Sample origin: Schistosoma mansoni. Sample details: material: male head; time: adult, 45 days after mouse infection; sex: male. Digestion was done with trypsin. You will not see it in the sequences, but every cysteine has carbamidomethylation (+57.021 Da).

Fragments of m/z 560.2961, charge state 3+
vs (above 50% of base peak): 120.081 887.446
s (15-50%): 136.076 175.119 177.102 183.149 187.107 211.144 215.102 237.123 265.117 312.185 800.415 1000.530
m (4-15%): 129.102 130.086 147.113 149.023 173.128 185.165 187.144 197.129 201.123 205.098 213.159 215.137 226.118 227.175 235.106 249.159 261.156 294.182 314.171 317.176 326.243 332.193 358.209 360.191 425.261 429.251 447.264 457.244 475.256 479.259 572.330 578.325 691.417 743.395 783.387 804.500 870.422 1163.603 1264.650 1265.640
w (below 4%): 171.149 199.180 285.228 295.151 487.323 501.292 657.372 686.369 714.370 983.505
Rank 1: GFPLTYISGGNFLHR
Assignment confidence: confident
Modified residues: none
Calculated mass: 1677.8627 Da
Bonds covered: 11 of 14
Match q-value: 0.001
Protein: NADH dehydrogenase [ubiquinone] iron-sulfur protein 5 (G4VNQ8)
Position in protein: 58-72
Protein's organism: Schistosoma mansoni
Order not shown by the fragments: G1-F2, P3-L4, L13-H14
Annotated peaks: 175.12 is y1, 425.26 is y3, 572.33 is y4, 686.37 is y5, 743.40 is y6, 800.42 is y7, 887.45 is y8, 1000.53 is y9, 1163.60 is y10, 1264.65 is y11, 205.10 is b2, 295.15 is y2-17, 783.39 is y7-17, 870.42 is y8-17, 983.51 is y9-17, 177.10 is a2, 173.13 is internal IS-28, 183.15 is internal PL-28, 187.14 is internal LT-28, 197.13 is internal LT-18, 201.12 is internal IS, 211.14 is internal PL, 215.14 is internal LT, 237.12 is internal TY-28, 265.12 is internal TY, 475.26 is internal PLTY, 120.08 is imm. F, 136.08 is imm. Y